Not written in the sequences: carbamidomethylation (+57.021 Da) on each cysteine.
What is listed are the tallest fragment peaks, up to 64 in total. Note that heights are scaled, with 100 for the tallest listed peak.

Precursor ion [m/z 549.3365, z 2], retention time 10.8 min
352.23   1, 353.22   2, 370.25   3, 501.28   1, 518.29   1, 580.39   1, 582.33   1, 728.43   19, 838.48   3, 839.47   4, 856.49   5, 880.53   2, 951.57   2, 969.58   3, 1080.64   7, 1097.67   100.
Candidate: KLQPIQTAAK
Reliability: 0.99
Modified residues: none
Monoisotopic mass: 1096.6604 Da
Intensity explained: 95%
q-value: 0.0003
Precursor neutral mass: 1096.658 Da
Residues the ladder does not order: P4-I5, Q6-A8
Ions assigned: y5 (518.29) | y7 (728.43) | y8 (856.49) | y9 (969.58) | b3 (370.25) | b5 (580.39) | b8 (880.53) | b9 (951.57) | y8-H2O (838.48) | y8-NH3 (839.47) | b3-H2O (352.23) | b3-NH3 (353.22) | precursor (1097.67) | internal PIQTAA (582.33)

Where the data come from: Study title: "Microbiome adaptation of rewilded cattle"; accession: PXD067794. The sample was prepared from Bos taurus. Conditions of this sample: material: feces; setting: rewilded free-ranging herd, forest and coastal foraging; extract: microbial cell protein, in-gel tryptic digest. The protease here was trypsin. For these measurements the instrument was timsTOF Pro.